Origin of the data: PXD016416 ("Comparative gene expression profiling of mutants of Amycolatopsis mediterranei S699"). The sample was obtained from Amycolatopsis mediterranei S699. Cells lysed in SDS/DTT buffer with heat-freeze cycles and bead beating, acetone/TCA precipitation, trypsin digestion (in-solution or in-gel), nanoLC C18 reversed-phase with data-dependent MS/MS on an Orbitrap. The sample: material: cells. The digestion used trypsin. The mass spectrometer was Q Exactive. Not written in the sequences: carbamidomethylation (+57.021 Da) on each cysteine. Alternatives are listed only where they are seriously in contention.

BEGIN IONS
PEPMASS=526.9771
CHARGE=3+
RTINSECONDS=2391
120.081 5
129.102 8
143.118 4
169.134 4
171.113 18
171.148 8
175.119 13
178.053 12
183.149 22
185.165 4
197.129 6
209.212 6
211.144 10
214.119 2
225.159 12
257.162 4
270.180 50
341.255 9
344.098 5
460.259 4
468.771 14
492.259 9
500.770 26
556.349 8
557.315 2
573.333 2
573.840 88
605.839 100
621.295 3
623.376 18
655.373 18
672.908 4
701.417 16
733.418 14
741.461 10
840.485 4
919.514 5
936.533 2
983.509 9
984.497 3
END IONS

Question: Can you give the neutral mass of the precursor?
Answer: By the relation M = (m/z − 1.00728) × 3, M is 1577.909 Da.

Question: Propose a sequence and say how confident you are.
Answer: {"LGVVPIPTNRPM[Oxidation]IR": "99%"}

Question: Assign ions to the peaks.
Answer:
mz,ion
143.118,a2
169.134,int VP-28
171.113,b2
175.119,y1
183.149,int PI-28
197.129,int VP
211.144,int PI
270.180,b3
468.771,y8-64^2+
492.259,y8-17^2+
500.770,y8^2+
557.315,y9^2+
573.840,y10-64^2+
605.839,y10^2+
623.376,y11-64^2+
655.373,y11^2+
701.417,y13-64^2+
733.418,y13^2+
936.533,y8-64
983.509,y8-17

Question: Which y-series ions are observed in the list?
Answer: y1, y8, y9, y10, y11 and y13.

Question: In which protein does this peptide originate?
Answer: Protein translocase subunit SecA (secA, A0A9R0UD92), residues 406 to 419.